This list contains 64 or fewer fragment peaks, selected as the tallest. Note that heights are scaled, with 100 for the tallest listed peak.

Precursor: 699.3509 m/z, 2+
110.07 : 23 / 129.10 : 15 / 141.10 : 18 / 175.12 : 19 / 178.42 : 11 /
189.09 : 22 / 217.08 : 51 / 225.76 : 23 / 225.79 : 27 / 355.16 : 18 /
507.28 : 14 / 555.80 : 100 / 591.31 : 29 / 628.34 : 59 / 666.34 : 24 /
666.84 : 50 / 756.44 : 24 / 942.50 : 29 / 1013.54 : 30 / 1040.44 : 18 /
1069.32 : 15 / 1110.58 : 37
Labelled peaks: 175.12 (y1) | 628.34 (y5) | 756.44 (y6) | 942.50 (y8) | 1013.54 (y9) | 1110.58 (y10) | 555.80 (y10²⁺) | 591.31 (y11²⁺) | 217.08 (b2) | 189.09 (a2) | 355.16 (int PEQ)
Assignment: SEAPAGEKPEQVR
Confidence: 0.99
Mods: none; Elemental formula: C58H96N18O22; Precursor mass error: -5.3 ppm; Bond coverage: 7 of 12; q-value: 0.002; Precursor neutral mass: 1396.687 Da; Order taken from the database: S1-E2, G6-E7, P9-V12

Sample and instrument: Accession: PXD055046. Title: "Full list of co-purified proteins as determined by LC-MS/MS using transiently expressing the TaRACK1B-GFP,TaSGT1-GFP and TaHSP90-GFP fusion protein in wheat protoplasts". The sample was obtained from Triticum aestivum. The sample: material: protoplasts; genotype: transient expression of TaSGT1-GFP; treatment: bait TaSGT1-GFP; time: 16 h after transfection; extract: immunoprecipitation eluate. Proteins were digested with trypsin. The spectra were recorded with HCD fragmentation.